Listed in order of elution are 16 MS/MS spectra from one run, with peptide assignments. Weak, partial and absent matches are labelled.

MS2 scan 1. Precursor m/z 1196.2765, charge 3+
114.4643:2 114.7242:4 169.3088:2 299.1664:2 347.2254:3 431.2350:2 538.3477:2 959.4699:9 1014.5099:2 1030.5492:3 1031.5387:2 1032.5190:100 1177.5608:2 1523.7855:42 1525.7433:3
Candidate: unknown

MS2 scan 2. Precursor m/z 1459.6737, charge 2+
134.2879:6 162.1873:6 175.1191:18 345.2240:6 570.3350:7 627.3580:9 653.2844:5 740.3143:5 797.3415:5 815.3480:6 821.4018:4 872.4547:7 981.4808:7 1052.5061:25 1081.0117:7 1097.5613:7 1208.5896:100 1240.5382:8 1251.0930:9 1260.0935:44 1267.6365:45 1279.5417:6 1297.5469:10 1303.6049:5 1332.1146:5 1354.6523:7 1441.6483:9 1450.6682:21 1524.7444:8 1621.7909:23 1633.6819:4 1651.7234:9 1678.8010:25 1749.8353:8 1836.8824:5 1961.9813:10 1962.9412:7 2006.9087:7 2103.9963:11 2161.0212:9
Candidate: GPTGSP(+15.99)GTSGPP(+15.99)GSAGPP(+15.99)GSP(+15.99)GPQGSTGPQGIR
Chance of being right: 0.70
Assigned peaks: y1 at 175.1191; y3 at 345.2240; y5 at 570.3350; y6 at 627.3580; b8-18 at 653.2844; b9-18 at 740.3143; b10-18 at 797.3415; b10 at 815.3480; y9 at 872.4547; y23^2 at 1052.5061; y24^2 at 1081.0117; y11 at 1097.5613; b15 at 1240.5382; y28-18^2 at 1251.0930; y28^2 at 1260.0935; y13 at 1267.6365; b16-18 at 1279.5417; b16 at 1297.5469; y29^2 at 1303.6049; y30^2 at 1332.1146; y14 at 1354.6523; parent-18^2 at 1450.6682; y16 at 1524.7444; y17 at 1621.7909; b20-18 at 1633.6819; b20 at 1651.7234; y18 at 1678.8010; y19 at 1749.8353; y20 at 1836.8824; y23 at 2103.9963; y24 at 2161.0212

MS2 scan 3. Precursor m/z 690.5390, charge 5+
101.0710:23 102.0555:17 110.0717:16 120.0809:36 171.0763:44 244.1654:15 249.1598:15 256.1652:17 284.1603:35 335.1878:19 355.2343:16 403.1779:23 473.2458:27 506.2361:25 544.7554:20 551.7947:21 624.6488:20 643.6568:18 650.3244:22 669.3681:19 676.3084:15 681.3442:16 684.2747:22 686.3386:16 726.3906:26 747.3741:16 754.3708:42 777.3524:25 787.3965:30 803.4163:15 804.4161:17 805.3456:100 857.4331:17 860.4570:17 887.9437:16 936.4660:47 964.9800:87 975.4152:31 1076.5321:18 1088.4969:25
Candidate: not identified

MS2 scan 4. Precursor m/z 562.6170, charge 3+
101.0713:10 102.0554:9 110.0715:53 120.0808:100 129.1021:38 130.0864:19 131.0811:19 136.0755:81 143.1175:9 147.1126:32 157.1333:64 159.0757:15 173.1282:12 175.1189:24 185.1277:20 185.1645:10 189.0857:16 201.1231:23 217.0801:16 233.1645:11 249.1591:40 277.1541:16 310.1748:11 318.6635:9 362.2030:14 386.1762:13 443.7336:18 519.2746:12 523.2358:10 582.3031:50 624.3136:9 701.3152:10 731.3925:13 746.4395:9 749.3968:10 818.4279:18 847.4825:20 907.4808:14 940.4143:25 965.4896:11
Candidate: N(+0.98)RNHLLHVFDEYK
Chance of being right: 0.55
Also possible: NRN(+0.98)HLLHVFDEYK (confidence 0.40)
These differ only in where the modification sits.
Species: Homo sapiens
Assigned peaks (top candidate): immonium E at 102.0554; immonium H at 110.0715; immonium F at 120.0808; y1-18 at 129.1021; y1-17 at 130.0864; immonium Y at 136.0755; y1 at 147.1126; y2 at 310.1748; b5^2 at 318.6635; b3 at 386.1762; b7^2 at 443.7336; b4 at 523.2358; y9^2 at 582.3031; b10^2 at 624.3136; y5 at 701.3152; b6-18 at 731.3925; b6 at 749.3968

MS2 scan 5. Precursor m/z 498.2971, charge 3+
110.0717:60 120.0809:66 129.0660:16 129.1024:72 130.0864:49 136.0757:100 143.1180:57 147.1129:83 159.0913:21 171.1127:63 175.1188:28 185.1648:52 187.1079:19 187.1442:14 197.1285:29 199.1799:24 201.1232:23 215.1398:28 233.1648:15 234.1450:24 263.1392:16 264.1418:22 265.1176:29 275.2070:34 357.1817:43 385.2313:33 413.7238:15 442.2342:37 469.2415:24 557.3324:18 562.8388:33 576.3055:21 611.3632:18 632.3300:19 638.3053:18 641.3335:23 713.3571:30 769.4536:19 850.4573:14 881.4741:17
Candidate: VATPPPSVLQLN(+0.98)KK
Chance of being right: 0.60
Also possible: VATPPPSVLQ(+0.98)LNKK (confidence 0.10)
These differ only in where the modification sits.
Assigned peaks (top candidate): y1-18 at 129.1024; y1-17 at 130.0864; a2 at 143.1180; y1 at 147.1129; b2 at 171.1127; y3-17^2 at 187.1079; y2 at 275.2070; y10^2 at 562.8388; y11^2 at 611.3632

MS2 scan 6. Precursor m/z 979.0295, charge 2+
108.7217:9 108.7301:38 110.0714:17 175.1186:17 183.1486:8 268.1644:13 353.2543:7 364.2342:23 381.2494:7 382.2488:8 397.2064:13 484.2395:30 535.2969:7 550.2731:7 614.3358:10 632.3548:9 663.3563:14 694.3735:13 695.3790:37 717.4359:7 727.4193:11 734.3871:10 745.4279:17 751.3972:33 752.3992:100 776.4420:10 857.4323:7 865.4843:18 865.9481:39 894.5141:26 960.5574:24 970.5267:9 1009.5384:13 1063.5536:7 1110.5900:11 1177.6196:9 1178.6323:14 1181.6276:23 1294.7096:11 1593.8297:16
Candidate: IIHGNQIATN(+0.98)GVVHVIDR
Chance of being right: 0.99
Modifications: deamidation on N10; Molecular formula: C85H141N27O26; Species: Homo sapiens; Order not shown by the fragments: G4-N5, G11-D17
Assigned peaks: immonium H at 110.0714; y1 at 175.1186; b3 at 364.2342; b5 at 535.2969; b6 at 663.3563; b7 at 776.4420; y16-17^2 at 857.4323; y16^2 at 865.9481; y8 at 894.5141; parent-17^2 at 970.5267; y9 at 1009.5384; b10 at 1063.5536; y10 at 1110.5900; y11 at 1181.6276; y12 at 1294.7096; y15 at 1593.8297

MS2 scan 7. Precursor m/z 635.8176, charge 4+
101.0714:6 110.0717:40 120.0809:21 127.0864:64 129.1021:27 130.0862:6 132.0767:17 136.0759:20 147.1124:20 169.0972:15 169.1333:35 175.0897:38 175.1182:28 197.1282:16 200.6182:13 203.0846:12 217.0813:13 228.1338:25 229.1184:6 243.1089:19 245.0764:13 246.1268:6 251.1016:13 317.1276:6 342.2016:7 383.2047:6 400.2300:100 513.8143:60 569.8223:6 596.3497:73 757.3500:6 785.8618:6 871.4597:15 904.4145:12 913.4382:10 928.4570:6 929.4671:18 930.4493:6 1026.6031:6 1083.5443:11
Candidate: AMNQPLNHMN(+0.98)LHPAVSSTPVPQR
Chance of being right: 0.40
Also possible: AMNQPLN(+0.98)HMNLHPAVSSTPVPQR (confidence 0.35); AMNQ(+0.98)PLNHMNLHPAVSSTPVPQR (confidence 0.05)
These differ only in where the modification sits.
Assigned peaks (top candidate): immonium Q at 101.0714; immonium H at 110.0717; int. PA at 169.0972; int. PV-28 at 169.1333; a2 at 175.0897; y1 at 175.1182; int. PV at 197.1282; y3^2 at 200.6182; b2 at 203.0846; int. LN at 228.1338; int. N(+0.98)L at 229.1184; int. NQ at 243.1089; b3 at 317.1276; y3-17 at 383.2047; y3 at 400.2300; y5 at 596.3497; b14^2 at 785.8618; y8 at 871.4597

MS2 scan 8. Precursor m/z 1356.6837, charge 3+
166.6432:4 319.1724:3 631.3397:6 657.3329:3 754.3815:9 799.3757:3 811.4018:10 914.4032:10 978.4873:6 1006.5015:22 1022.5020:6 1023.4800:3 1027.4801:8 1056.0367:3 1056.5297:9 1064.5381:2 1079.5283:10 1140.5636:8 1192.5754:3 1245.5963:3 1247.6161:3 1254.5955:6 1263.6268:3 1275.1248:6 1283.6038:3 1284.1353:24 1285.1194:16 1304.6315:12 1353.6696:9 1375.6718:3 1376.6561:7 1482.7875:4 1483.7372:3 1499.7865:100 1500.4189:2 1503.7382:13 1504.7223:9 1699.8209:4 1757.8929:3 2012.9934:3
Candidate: NSTFTQEGTRLRPSSVGHLVDHM(+15.99)VHTSPSEVFVNQR via the M+2 peak
Chance of being right: 0.40
Also possible: VFDQYLNFITLEDDMFVLC(+57.02)NQNKELVSYRAINR (confidence 0.05)
Another sequence also explains some of the peaks.
Assigned peaks (top candidate): y8 at 978.4873; y18^2 at 1056.0367; y18^2 13C at 1056.5297; y11 at 1263.6268; b23-18^2 at 1275.1248; b23^2 at 1284.1353; y13 at 1499.7865

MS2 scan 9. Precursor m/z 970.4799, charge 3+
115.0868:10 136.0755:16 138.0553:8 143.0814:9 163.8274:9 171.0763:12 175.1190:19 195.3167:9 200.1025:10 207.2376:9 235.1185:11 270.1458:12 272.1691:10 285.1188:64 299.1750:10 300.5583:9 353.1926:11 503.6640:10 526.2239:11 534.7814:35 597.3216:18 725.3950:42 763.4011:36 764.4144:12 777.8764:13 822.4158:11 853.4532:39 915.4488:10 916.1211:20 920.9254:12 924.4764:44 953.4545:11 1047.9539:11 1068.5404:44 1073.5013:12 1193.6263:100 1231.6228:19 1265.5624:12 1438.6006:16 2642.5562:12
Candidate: APEQRPPAGPASAWSSSYPHAPYLGSAR via the M+1 peak
Chance of being right: 0.60
Assigned peaks: immonium Y at 136.0755; y1 at 175.1190; a3 at 270.1458; y10^2 at 534.7814; y7 at 763.4011; b18^2 at 920.9254; y10 at 1068.5404; b21^2 at 1073.5013; y11 at 1231.6228

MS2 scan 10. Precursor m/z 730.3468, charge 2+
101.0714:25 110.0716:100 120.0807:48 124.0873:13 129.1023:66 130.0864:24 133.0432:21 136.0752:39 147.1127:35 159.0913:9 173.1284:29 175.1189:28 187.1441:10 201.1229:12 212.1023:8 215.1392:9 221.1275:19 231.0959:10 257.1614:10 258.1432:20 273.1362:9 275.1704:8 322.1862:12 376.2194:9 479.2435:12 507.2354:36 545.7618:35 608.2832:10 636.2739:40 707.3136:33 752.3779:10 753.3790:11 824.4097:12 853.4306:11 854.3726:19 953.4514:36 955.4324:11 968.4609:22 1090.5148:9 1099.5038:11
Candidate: C(+39.99)LIHEAFTETQK
Chance of being right: 0.70
Assigned peaks: immonium Q at 101.0714; immonium H at 110.0716; immonium F at 120.0807; y1-18 at 129.1023; y1-17 at 130.0864; y1 at 147.1127; int. TE at 231.0959; y2-18 at 257.1614; y2-17 at 258.1432; y2 at 275.1704; y3 at 376.2194; a4 at 479.2435; b4 at 507.2354; y9^2 at 545.7618; a5 at 608.2832; b5 at 636.2739; b6 at 707.3136; y6 at 753.3790; y7 at 824.4097; b7 at 854.3726; y8 at 953.4514; b8 at 955.4324; y9 at 1090.5148

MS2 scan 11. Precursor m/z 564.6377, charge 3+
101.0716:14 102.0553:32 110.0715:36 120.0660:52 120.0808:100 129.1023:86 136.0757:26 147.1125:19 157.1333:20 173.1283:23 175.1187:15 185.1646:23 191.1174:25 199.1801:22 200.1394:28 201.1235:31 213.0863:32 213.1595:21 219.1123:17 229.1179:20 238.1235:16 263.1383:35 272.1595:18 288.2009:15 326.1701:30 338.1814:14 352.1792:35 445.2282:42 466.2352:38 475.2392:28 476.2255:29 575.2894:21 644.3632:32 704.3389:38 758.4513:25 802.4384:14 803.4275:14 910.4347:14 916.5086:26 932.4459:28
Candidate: QQVHVELDVAKPDLT
Chance of being right: 0.85
Modifications: none; Molecular formula: C74H122N20O25; Species: Homo sapiens; Order not shown by the fragments: Q1-D8, A10-K11, P12-L14
Assigned peaks: a1 at 101.0716; y1-18 at 102.0553; immonium H at 110.0715; y1 at 120.0660; b4-18^2 at 238.1235; int. PDL at 326.1701; b3-18 at 338.1814; b6-18^2 at 352.1792; y4 at 445.2282; b8-18^2 at 466.2352; b8^2 at 475.2392; b4-17 at 476.2255; b5-17 at 575.2894; y6 at 644.3632; b6-17 at 704.3389; b8-17 at 932.4459

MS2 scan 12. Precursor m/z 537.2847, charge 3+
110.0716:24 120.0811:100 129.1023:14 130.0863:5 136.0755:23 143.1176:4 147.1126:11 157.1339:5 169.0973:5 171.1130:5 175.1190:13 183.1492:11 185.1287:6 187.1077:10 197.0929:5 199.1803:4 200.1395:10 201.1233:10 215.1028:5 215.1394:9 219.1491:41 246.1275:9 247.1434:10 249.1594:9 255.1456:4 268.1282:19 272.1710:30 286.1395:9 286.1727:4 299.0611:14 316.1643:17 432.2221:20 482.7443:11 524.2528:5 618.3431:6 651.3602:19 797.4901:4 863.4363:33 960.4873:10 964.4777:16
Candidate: not identified

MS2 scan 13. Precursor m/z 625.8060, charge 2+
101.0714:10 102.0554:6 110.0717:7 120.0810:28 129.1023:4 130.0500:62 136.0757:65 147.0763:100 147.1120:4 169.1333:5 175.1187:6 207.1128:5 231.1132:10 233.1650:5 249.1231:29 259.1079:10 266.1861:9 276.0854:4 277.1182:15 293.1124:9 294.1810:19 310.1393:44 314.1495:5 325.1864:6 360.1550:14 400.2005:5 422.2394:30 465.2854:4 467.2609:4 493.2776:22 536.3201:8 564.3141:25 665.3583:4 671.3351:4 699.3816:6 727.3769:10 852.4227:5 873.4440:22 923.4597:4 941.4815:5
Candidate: EFTPPVQAAYQ
Chance of being right: 0.99
Modifications: none; Molecular formula: C58H83N13O18; Species: Homo sapiens; Order not shown by the fragments: E1-F2, P4-V6, Q7-A9
Assigned peaks: immonium Q at 101.0714; a1 at 102.0554; immonium F at 120.0810; y1-17 at 130.0500; immonium Y at 136.0757; y1 at 147.0763; a2 at 249.1231; b2-18 at 259.1079; b2 at 277.1182; y2-17 at 293.1124; int. PPV at 294.1810; y2 at 310.1393; int. PVQ at 325.1864; b3-18 at 360.1550; int. PPVQ at 422.2394; int. PVQAA at 467.2609; int. PPVQA at 493.2776; int. PPVQAA at 564.3141; b6 at 671.3351; b8-18 at 852.4227; y8 at 873.4440; b9-18 at 923.4597

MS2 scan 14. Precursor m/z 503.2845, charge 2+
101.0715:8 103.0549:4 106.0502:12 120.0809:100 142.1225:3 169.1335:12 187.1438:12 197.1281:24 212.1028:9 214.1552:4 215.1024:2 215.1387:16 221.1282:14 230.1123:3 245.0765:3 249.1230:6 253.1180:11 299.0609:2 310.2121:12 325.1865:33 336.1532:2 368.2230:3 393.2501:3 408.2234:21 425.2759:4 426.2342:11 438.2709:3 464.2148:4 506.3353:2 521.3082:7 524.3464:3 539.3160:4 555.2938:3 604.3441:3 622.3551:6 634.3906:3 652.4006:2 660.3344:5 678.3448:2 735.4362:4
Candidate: ITIPVQTFS
Chance of being right: 0.99
Modifications: none; Molecular formula: C47H76N10O14; Species: Homo sapiens; Order not shown by the fragments: I1-T2
Assigned peaks: immonium Q at 101.0715; y1 at 106.0502; immonium F at 120.0809; a2 at 187.1438; b2-18 at 197.1281; int. QT-18 at 212.1028; b2 at 215.1387; int. TF-28 at 221.1282; int. QT at 230.1123; int. TF at 249.1230; y2 at 253.1180; b3-18 at 310.2121; int. PVQ at 325.1865; y3-18 at 336.1532; b4 at 425.2759; int. PVQT at 426.2342; int. IPVQ at 438.2709; y4-18 at 464.2148; b5-18 at 506.3353; b5 at 524.3464; b6-18 at 634.3906; b6 at 652.4006; y6-18 at 660.3344; y6 at 678.3448; b7-18 at 735.4362

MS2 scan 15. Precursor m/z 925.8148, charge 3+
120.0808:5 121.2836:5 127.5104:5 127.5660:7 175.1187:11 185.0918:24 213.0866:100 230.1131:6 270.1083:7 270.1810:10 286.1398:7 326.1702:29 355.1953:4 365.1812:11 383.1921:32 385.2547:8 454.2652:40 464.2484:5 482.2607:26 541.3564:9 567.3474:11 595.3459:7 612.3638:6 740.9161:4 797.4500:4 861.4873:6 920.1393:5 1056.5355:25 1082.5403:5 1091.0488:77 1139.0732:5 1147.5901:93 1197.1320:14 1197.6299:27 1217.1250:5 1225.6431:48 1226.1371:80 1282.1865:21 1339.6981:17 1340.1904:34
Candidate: no reliable match

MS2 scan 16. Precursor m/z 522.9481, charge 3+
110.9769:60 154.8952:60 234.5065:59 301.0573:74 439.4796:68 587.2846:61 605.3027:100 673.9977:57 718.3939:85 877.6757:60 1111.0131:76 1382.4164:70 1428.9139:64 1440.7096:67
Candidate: VTRASVLDFC(+57.02)KNR via the M+1 peak
Chance of being right: 0.40
Assigned peaks: y10^2 at 605.3027

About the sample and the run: The sample was prepared from Homo sapiens. Frozen tumor tissue digested with trypsin; label-free nanoLC-MS/MS on Ultimate 3000 RSLC with EASY-Spray C18 50 cm column coupled to Q Exactive Plus, data-dependent top-15 HCD acquisition. Conditions of this sample: material: tumor tissue; clinical group: adamantinomatous craniopharyngioma. Digestion enzyme: trypsin. Fragmentation: HCD; instrument: Q Exactive Plus.